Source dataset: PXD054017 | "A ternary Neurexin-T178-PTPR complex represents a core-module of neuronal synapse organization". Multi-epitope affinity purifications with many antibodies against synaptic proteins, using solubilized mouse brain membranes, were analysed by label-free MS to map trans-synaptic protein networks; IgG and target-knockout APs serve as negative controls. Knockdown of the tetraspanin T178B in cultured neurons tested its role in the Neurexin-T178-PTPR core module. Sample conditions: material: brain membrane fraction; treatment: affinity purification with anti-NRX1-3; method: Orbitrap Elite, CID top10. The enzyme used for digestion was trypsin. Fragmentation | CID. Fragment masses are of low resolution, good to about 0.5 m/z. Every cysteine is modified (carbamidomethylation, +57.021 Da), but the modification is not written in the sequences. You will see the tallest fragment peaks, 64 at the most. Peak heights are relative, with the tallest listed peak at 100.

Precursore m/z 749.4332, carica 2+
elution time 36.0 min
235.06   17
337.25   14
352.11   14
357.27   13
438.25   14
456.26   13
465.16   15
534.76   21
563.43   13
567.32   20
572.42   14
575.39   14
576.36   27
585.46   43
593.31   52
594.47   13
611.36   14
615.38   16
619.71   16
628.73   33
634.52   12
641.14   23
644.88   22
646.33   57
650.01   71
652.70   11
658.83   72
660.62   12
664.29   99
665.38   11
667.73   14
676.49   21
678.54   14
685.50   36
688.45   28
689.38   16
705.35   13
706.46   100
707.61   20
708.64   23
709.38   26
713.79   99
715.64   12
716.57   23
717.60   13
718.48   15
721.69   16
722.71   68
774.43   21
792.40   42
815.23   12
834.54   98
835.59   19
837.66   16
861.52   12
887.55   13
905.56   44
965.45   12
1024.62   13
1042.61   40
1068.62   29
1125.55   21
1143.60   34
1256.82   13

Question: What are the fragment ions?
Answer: 706.46 b6, 664.29 y5, 834.54 b7, 658.83 b11++, 646.33 y5-H2O, 593.31 b5, 905.56 y7, 585.46 b10++, 792.40 y6, 1042.61 y8, 685.50 y11++, 1143.60 y9, 628.73 y10++, 1068.62 b9, 688.45 b6-H2O, 576.36 b5-NH3, 1125.55 y9-H2O, 774.43 y6-H2O, 707.61 b6 isotope, 567.32 y4, 835.59 b7 isotope, 689.38 b6-H2O isotope, 572.42 y9++, 575.39 b5-H2O, 438.25 b4-H2O, 337.25 b3-H2O, 1256.82 y10, 594.47 b5 isotope, 456.26 b4, 665.38 y5 isotope

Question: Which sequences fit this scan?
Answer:
1) KLITHLKPHTFY | secure, 99%

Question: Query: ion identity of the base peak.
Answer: m/z 706.46 corresponds to b6, i.e. the first 6 residues (KLITHL), charge 1+.